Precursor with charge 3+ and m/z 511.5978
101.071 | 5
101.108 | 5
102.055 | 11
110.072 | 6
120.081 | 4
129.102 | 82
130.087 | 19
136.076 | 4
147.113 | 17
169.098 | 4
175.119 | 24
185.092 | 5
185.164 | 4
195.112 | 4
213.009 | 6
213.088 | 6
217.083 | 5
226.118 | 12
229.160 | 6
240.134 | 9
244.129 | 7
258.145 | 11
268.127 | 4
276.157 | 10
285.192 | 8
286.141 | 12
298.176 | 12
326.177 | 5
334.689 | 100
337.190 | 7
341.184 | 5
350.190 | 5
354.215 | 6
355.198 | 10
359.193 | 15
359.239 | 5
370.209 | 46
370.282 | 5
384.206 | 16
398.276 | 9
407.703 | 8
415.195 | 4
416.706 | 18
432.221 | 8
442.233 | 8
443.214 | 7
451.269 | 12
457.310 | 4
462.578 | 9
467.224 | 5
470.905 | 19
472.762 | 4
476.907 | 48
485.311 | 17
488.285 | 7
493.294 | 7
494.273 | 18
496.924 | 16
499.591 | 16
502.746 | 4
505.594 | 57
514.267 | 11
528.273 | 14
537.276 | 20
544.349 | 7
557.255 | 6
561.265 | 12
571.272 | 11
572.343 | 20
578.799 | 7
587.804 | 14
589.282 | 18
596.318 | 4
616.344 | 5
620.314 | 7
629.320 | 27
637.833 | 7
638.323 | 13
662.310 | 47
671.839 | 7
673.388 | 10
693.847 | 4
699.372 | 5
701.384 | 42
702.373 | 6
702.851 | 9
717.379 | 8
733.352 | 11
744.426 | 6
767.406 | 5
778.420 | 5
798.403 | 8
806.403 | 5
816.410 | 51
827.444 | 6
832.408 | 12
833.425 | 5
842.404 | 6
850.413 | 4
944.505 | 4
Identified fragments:
147.113  y1 +K
276.157  y2 +E
717.379  y6
359.193  y6^2+
832.408  y7 +D
416.706  y7^2+
701.384  b7
816.410  b8 +D
129.102  y1-H2O
130.087  y1-NH3
258.145  y2-H2O
699.372  y6-H2O
350.190  y6-H2O^2+
407.703  y7-H2O^2+
213.088  b2-NH3
798.403  b8-H2O
673.388  a7
505.594  p-H2O^3+
442.233  internal LQEA
101.071  imm Q
101.108  imm K
102.055  imm E
Sequence: TQGVTLTDLQEAEK
Confidence: 50%
Alternatives: other, probability 50%
Neutral mass: 1531.772 Da

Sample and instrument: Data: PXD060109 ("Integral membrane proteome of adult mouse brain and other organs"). Species: Mus musculus. The sample: genotype: wild type; material: kidney; extract: integral membrane fraction (carbonate-extracted); time: adult. Digestion was done with trypsin.